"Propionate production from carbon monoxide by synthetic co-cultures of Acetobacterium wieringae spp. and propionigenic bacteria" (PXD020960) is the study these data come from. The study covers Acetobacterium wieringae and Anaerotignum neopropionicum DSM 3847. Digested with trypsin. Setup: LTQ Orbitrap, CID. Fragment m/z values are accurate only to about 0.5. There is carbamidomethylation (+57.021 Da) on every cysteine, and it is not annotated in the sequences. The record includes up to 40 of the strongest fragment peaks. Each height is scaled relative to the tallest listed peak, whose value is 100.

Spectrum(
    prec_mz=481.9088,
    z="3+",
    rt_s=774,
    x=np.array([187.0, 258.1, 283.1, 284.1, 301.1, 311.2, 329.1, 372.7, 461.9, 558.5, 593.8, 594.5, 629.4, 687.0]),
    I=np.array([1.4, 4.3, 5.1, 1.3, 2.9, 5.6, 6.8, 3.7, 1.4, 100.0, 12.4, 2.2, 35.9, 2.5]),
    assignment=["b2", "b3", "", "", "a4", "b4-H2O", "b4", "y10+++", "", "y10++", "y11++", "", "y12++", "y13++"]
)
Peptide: ADAAPAEDTAKVER
Confidence in the match: strong, 90%
PTMs: none
Chemical formula: C59H98N18O24
Theoretical neutral mass: 1442.7001 Da
Bonds covered: 4 of 13
Protein's organism: Anaerotignum neopropionicum
Observed mass: 1442.705 Da